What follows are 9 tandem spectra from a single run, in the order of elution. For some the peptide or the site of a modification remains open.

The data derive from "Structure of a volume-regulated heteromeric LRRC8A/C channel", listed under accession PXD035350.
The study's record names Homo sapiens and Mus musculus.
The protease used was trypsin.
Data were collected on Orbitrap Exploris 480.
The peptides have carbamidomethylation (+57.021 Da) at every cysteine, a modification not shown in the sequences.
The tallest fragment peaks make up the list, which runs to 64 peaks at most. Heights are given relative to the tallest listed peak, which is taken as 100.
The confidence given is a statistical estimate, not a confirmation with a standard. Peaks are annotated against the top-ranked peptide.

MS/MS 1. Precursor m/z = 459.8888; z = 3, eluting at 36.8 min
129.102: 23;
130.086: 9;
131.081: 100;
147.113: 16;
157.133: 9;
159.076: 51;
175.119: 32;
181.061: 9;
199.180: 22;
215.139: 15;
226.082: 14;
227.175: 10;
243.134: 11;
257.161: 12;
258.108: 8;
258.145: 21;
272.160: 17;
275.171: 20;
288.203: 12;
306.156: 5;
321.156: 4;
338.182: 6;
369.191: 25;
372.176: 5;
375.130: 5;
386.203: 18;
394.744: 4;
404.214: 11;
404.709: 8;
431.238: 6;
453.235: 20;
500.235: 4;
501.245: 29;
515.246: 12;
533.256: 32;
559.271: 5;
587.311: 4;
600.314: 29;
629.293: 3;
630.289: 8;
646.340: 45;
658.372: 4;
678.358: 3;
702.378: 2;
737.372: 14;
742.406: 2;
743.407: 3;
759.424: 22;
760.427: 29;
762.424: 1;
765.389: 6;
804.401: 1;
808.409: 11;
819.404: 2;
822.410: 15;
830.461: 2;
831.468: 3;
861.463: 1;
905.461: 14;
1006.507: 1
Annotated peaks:
175.12: y1
338.18: y2
501.25: y3
600.31: y4
737.37: y5
369.19: y5++
808.41: y6
404.71: y6++
905.46: y7
453.24: y7++
1006.51: y8
321.16: y2-NH3
559.27: y9-NH3++
226.08: b2-H2O
306.16: int. PAH
ID: ENQTPAHVYYR (0.99)
Mods: none; Monoisotopic mass: 1376.6473 Da; Cleavage: one end was not made by the enzyme

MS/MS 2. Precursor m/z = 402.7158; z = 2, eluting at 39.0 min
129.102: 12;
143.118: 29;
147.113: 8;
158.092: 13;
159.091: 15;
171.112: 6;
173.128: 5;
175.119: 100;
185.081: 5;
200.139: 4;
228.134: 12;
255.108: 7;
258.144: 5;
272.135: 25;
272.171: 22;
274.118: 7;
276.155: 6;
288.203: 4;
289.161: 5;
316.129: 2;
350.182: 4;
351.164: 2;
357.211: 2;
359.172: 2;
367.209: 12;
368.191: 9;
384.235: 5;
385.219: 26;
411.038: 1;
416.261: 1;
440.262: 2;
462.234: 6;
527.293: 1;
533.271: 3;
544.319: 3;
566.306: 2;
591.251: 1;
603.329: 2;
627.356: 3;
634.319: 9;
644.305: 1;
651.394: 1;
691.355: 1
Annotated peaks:
147.11: y1
276.16: y2
462.23: y3
533.27: y4
634.32: y5
171.11: b2
129.10: y1-H2O
258.14: y2-H2O
143.12: a2
359.17: int. TAW
159.09: imm. W
ID: AVTAWEK (0.85) or another sequence or form (0.15)
Mods: none; Monoisotopic mass: 803.4178 Da; Species: Homo sapiens; Cleavage: one end was not made by the enzyme

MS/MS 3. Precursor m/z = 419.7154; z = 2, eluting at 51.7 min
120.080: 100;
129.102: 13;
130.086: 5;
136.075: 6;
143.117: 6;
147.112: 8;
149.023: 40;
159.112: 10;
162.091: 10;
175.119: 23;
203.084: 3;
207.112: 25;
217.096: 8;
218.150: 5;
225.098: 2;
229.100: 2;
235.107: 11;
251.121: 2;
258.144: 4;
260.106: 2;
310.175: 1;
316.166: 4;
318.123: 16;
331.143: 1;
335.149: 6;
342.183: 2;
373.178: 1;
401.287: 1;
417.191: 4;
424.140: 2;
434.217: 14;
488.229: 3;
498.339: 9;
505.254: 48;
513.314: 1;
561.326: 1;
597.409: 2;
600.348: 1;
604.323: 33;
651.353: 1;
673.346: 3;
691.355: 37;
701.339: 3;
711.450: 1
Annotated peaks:
175.12: y1
335.15: y2
434.22: y3
505.25: y4
604.32: y5
691.36: y6
235.11: b2
318.12: y2-NH3
417.19: y3-NH3
488.23: y4-NH3
673.35: y6-H2O
217.10: b2-H2O
316.17: b3-H2O
207.11: a2
258.14: int. SVA
260.11: int. VC
331.14: int. AVC
120.08: imm. F
ID: FSVAVCR (0.99)
Mods: only the fixed ones; Monoisotopic mass: 837.4167 Da; Cleavage: one end was not made by the enzyme

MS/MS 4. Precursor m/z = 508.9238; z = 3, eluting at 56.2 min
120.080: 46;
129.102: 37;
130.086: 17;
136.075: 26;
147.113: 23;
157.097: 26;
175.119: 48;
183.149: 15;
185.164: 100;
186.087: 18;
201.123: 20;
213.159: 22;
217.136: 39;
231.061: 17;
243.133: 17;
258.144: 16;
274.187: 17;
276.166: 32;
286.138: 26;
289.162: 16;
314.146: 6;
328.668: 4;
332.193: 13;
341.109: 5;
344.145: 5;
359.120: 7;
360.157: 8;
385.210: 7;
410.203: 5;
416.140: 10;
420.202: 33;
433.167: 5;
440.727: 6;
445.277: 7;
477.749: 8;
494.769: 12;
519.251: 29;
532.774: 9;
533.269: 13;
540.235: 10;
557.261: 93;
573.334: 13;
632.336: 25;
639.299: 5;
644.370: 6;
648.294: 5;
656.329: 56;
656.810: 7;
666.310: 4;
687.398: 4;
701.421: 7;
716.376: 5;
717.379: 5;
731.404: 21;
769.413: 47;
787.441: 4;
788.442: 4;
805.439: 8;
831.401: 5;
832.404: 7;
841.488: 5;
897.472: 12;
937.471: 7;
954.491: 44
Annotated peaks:
175.12: y1
289.16: y2
420.20: y3
557.26: y4
656.33: y5
328.67: y5++
769.41: y6
385.21: y6++
897.47: y7
954.49: y8
477.75: y8++
656.81: y11++
213.16: b2
540.24: y4-NH3
639.30: y5-NH3
440.73: y7-NH3++
937.47: y8-NH3
533.27: y9-NH3++
648.29: y11-NH3++
185.16: a2
186.09: int. QG
231.06: int. DD
314.15: int. QGQ
344.15: int. LDD
359.12: int. DDQ
416.14: int. DDQG
ID: VLDDQGQLVHMNR (0.99)
Mods: none; Monoisotopic mass: 1523.7515 Da; Cleavage: one end was not made by the enzyme

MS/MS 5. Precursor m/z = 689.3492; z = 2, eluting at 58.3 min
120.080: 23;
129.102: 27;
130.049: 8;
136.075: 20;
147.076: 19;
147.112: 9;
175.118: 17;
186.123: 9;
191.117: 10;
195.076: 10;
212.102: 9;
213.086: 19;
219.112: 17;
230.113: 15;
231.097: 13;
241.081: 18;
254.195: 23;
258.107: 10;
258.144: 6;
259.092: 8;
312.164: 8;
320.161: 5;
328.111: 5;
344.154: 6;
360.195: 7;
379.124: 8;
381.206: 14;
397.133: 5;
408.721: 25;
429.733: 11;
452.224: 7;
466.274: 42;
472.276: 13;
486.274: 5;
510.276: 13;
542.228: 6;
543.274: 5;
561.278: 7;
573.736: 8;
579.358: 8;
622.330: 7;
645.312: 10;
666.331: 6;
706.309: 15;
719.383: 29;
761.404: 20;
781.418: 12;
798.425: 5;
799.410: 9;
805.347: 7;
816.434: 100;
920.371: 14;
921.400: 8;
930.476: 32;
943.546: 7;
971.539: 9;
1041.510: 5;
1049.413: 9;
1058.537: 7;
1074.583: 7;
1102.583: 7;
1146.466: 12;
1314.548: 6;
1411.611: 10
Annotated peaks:
175.12: y1
452.22: y4
622.33: y6
719.38: y7
360.20: y7++
816.43: y8
408.72: y8++
930.48: y9
1058.54: y10
219.11: b2
320.16: b3
799.41: y8-NH3
1041.51: y10-NH3
191.12: a2
344.15: int. TQN
120.08: imm. F
136.08: imm. Y
ID: FATQNPPGLYGGR (0.99)
Mods: none; Monoisotopic mass: 1376.6837 Da; Cleavage: one end was not made by the enzyme

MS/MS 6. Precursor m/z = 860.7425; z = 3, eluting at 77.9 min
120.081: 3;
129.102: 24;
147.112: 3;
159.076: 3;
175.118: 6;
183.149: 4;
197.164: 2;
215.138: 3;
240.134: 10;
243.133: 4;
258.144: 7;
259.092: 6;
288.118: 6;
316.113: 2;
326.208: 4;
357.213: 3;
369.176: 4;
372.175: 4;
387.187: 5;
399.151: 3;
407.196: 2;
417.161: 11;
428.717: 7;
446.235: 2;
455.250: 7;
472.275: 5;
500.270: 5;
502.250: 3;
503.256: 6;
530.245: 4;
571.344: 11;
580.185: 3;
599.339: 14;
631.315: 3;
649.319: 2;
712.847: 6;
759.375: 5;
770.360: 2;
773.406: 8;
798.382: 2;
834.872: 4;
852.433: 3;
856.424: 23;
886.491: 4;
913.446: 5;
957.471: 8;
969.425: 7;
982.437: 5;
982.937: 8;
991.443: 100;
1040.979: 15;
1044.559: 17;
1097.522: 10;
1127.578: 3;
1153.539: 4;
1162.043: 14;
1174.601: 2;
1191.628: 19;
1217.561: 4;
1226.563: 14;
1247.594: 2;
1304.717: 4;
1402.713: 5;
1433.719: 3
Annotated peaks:
175.12: y1
446.24: y4
503.26: y5
631.32: y6
759.38: y8
856.42: y9
428.72: y9++
957.47: y10
1127.58: y12
1402.71: y14
991.44: y19++
1040.98: y20++
1097.52: y21++
1162.04: y22++
1226.56: y23++
258.14: b2
387.19: b3
500.27: b4
599.34: b5
982.44: y19-H2O++
982.94: y19-NH3++
1153.54: y22-NH3++
1217.56: y23-H2O++
240.13: b2-H2O
369.18: b3-H2O
472.28: a4
571.34: a5
215.14: int. IT
243.13: int. EL
259.09: int. EE
372.18: int. EEL
580.19: int. PSEE[Cation:Na]D
120.08: imm. F
ID: KEELVPSEEDFQGITPGAQGPSSR and a sodium ion in place of a proton (+21.982 Da), position not fixed by the fragments (0.90)
Species: Homo sapiens

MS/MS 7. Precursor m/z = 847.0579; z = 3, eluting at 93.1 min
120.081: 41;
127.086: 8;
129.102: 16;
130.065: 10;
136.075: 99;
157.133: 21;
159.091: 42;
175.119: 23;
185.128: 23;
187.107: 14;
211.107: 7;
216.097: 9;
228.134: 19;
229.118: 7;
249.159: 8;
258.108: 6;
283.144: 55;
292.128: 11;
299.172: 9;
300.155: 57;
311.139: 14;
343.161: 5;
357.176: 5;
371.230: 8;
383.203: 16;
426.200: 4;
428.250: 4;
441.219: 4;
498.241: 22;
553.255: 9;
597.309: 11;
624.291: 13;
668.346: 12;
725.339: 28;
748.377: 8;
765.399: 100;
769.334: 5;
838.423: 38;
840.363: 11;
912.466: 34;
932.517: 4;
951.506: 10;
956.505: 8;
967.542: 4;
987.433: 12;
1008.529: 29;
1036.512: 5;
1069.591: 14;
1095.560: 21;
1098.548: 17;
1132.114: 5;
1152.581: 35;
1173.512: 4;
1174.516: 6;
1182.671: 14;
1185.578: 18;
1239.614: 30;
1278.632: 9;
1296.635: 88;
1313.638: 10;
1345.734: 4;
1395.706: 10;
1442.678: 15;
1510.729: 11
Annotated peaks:
175.12: y1
441.22: y3
498.24: y4
597.31: y5
668.35: y6
765.40: y7
383.20: y7++
912.47: y8
1098.55: y9
1185.58: y10
1313.64: y11
1442.68: y12
311.14: b2
748.38: y7-NH3
1174.52: b22-NH3++
283.14: a2
216.10: int. QS
228.13: int. AVG
258.11: int. EQ
292.13: int. FSG
300.16: int. GIE
120.08: imm. F
136.08: imm. Y
159.09: imm. W
ID: YFSGATGENGIEQSWFPAVGHER (0.99)
Mods: none; Monoisotopic mass: 2538.1564 Da; Species: Homo sapiens; Cleavage: one end was not made by the enzyme

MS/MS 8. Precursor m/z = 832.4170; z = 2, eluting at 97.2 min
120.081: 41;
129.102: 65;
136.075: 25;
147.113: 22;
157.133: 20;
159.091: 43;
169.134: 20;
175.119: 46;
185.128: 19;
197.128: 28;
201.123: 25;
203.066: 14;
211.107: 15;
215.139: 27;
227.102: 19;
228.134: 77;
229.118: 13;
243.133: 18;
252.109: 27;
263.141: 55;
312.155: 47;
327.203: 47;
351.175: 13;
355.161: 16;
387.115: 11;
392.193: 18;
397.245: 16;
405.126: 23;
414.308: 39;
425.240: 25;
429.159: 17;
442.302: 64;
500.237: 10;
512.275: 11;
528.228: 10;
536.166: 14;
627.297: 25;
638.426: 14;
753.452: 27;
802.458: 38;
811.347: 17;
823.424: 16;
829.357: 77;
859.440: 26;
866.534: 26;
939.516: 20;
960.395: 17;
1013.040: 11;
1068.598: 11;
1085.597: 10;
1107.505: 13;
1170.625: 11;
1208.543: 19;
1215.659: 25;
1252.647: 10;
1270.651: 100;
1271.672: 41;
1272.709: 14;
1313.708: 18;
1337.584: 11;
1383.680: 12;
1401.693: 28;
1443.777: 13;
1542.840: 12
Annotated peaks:
263.14: y2
442.30: b4
638.43: b6
753.45: b7
866.53: b8
1068.60: b10
1270.65: b12
1401.69: b13
1252.65: b12-H2O
1383.68: b13-H2O
414.31: a4
312.16: int. PVD
397.25: int. SIPV
405.13: int. SDSD
425.24: int. IPVD
512.28: int. PVDIS
627.30: int. PVDISD
ID: KISIPVDISDSDMML (0.99)
Mods: none; Monoisotopic mass: 1662.8208 Da; Species: Homo sapiens; Cleavage: one end was not made by the enzyme

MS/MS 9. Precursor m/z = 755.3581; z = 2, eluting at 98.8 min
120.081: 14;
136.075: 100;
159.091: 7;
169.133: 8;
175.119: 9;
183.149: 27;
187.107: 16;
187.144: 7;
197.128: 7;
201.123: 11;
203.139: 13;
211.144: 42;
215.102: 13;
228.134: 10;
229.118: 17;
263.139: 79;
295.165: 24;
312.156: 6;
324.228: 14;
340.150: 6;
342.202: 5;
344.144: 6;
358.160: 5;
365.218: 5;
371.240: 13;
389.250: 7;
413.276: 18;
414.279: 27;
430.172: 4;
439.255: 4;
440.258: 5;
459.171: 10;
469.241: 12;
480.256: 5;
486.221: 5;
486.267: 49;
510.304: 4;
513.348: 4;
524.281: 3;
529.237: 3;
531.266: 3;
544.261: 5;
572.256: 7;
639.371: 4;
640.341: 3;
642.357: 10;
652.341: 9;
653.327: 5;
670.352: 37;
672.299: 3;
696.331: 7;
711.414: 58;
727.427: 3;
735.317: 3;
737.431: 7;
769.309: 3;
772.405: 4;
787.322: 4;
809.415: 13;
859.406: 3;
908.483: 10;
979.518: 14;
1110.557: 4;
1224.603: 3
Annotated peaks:
295.17: y2
358.16: b3
486.22: b4
672.30: b5
787.32: b6
340.15: b3-H2O
769.31: b6-H2O
136.08: imm. Y
159.09: imm. W
ID: EEVQWDVDTIYL (0.70) or another sequence or form (0.30)